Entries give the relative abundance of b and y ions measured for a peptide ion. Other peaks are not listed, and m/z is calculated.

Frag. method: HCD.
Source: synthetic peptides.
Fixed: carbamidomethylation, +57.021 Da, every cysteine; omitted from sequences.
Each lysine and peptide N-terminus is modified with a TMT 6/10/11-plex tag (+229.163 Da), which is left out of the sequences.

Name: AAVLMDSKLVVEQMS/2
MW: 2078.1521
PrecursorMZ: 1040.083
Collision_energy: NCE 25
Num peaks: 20
237.090 3 y2
301.207 8 b1
365.149 5 y3
372.244 9 b2
471.313 22 b3
494.192 3 y4
584.397 14 b4
593.260 6 y5
637.881 5 b8^2
694.423 14 b9^2
715.437 8 b5
743.957 53 b10^2
793.491 78 b11^2
830.464 39 b6
858.013 62 b12^2
917.496 5 b7
922.042 96 b13^2
987.562 100 b14^2
1249.702 18 y9
1608.854 6 y12

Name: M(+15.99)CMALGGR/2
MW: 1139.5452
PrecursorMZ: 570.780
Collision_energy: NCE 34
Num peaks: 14
175.119 100 y1
232.140 9 y2
289.162 18 y3
377.206 32 b1
402.246 16 y4
473.283 14 y5
537.236 18 b2
604.324 28 y6
668.277 21 b3
739.314 43 b4
764.354 72 y7
852.398 33 b5
909.419 13 b6
966.441 12 b7

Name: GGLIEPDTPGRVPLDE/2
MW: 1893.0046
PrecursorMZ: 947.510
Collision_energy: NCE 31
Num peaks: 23
263.087 2 y2
287.192 9 b1
344.213 12 b2
457.297 44 b3
473.224 25 y4
570.381 46 b4
572.293 4 y5
661.867 26 b11^2
699.424 90 b5
711.401 18 b12^2
759.927 2 b13^2
785.415 3 y7
796.477 2 b6
816.470 8 b14^2
873.983 100 b15^2
882.468 15 y8
911.504 90 b7
983.516 71 y9
1012.551 13 b8
1098.543 1 y10
1195.595 26 y11
1324.638 6 y12
1437.722 3 y13

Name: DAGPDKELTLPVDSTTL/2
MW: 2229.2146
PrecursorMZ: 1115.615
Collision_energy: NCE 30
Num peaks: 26
233.150 5 y2
334.197 1 y3
345.197 23 b1
416.234 8 b2
473.256 6 b3
536.256 1 y5
642.864 17 b8^2
685.335 31 b5
693.387 43 b9^2
732.377 39 y7
749.930 100 b10^2
798.456 11 b11^2
845.461 7 y8
847.990 31 b12^2
905.504 90 b13^2
949.020 19 b14^2
999.543 21 b15^2
1042.593 2 b6
1050.067 16 b16^2
1059.593 4 y10
1171.636 5 b7
1284.720 5 b8
1385.768 8 b9
1498.852 19 b10
1545.894 6 y12
1886.032 2 y16

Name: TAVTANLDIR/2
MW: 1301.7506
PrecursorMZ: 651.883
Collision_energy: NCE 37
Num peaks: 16
175.119 17 y1
288.203 100 y2
331.218 9 b1
402.255 14 b2
501.323 16 b3
602.371 11 b4
630.357 2 y5
673.408 8 b5
701.394 2 y6
787.451 12 b6
802.442 5 y7
900.535 4 b7
901.510 4 y8
972.547 6 y9
1015.562 30 b8
1128.646 2 b9

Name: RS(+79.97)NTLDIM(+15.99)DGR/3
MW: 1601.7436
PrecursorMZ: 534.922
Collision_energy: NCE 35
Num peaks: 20
175.119 10 y1
193.639 6 b1^2
232.140 100 y2
277.138 15 b2^2
304.147 1 y5^2
334.160 8 b3^2
347.167 6 y3
384.684 9 b4^2
386.271 2 b1
441.226 10 b5^2
494.203 5 y4
498.739 64 b6^2
555.281 6 b7^2
607.287 11 y5
686.312 7 b9^2
714.823 2 b10^2
722.314 11 y6
835.398 4 y7
936.445 1 y8
996.471 1 b6

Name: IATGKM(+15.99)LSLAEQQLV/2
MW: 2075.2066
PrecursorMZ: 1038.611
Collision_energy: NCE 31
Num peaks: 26
118.086 3 y1
231.170 5 y2
343.254 25 b1
359.229 6 y3
414.291 13 b2
487.287 3 y4
515.339 9 b3
572.361 2 b4
595.373 5 b7^2
616.330 1 y5
638.889 11 b8^2
695.431 18 b9^2
730.949 21 b10^2
795.470 35 b11^2
859.500 52 b12^2
923.529 100 b13^2
929.618 6 b5
980.071 54 b14^2
1076.654 2 b6
1189.738 3 b7
1276.770 4 b8
1389.854 5 b9
1460.891 3 b10
1561.882 1 y12
1589.934 4 b11
1733.967 1 y14

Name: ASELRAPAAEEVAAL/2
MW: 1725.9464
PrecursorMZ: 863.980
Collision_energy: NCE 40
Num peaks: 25
132.102 14 y1
203.139 13 y2
274.176 1 y3
301.207 12 b1
388.239 7 b2
477.782 1 b7^2
513.301 6 b8^2
517.282 23 b3
548.819 8 b9^2
613.341 47 b10^2
630.366 9 b4
677.862 100 b11^2
727.396 24 b12^2
762.915 12 b13^2
786.467 6 b5
798.433 2 b14^2
857.504 2 b6
1025.594 1 b8
1096.631 2 b9
1097.595 3 y11
1210.679 4 y12
1225.674 5 b10
1339.722 2 y13
1354.716 8 b11
1426.754 2 y14

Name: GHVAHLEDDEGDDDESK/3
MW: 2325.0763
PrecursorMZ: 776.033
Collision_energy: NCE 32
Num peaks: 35
262.163 3 b3^2
287.192 3 b1
297.682 5 b4^2
366.211 100 b5^2
376.276 16 y1
422.753 36 b6^2
424.251 14 b2
463.308 35 y2
487.274 50 b7^2
523.319 29 b3
544.788 45 b8^2
592.350 27 y3
594.356 65 b4
602.301 69 b9^2
666.823 46 b10^2
695.333 11 b11^2
707.377 28 y4
731.415 28 b5
752.847 27 b12^2
810.360 20 b13^2
822.404 27 y5
844.499 7 b6
866.871 15 y13^2
867.874 23 b14^2
902.390 6 y14^2
932.395 9 b15^2
937.431 17 y6
994.453 46 y7
1123.495 19 y8
1203.596 3 b9
1238.522 18 y9
1332.638 2 b10
1353.549 22 y10
1482.592 22 y11
1595.676 9 y12

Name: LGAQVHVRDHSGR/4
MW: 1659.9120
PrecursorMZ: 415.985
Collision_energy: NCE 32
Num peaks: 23
175.119 21 y1
228.619 2 y4^2
232.140 4 y2
319.172 11 y3
321.834 26 y8^3
343.254 10 b1
354.857 3 y9^3
364.183 10 y6^2
400.276 42 b2
402.570 7 b9^3
413.718 48 y7^2
421.222 4 y11^3
440.229 7 y12^3
456.231 36 y4
471.313 66 b3
482.247 100 y8^2
531.781 40 y9^2
571.258 7 y5
595.810 7 y10^2
599.371 51 b4
603.351 3 b9^2
659.840 15 y12^2
698.440 13 b5

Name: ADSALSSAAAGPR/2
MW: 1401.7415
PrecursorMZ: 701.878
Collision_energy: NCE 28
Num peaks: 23
175.119 11 y1
272.172 6 y2
301.207 36 b1
329.193 8 y3
400.230 7 y4
415.230 4 y9^2
416.234 100 b2
503.266 13 b3
542.305 5 y6
574.303 22 b4
629.337 9 y7
687.387 36 b5
716.369 20 y8
774.419 7 b6
829.453 16 y9
861.452 5 b7
900.490 12 y10
932.489 9 b8
987.522 58 y11
1003.526 21 b9
1074.563 21 b10
1102.549 21 y12
1131.584 12 b11

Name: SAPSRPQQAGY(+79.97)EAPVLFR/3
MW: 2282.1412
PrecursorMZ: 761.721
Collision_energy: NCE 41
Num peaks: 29
175.119 100 y1
317.202 39 b1
322.187 27 y2
364.716 13 b5^2
388.239 78 b2
413.243 2 b6^2
435.271 26 y3
477.272 7 b7^2
485.292 3 b3
534.340 4 y4
541.301 9 b8^2
572.324 16 b4
576.820 12 b9^2
605.331 20 b10^2
631.393 31 y5
702.430 32 y6
726.845 10 b11^2
728.425 4 b5
778.369 14 y13^2
791.367 31 b12^2
825.478 2 b6
826.885 23 b13^2
831.472 9 y7
875.412 4 b14^2
924.946 3 b15^2
953.537 2 b7
1055.022 2 b17^2
1131.523 10 y9
1202.561 7 y10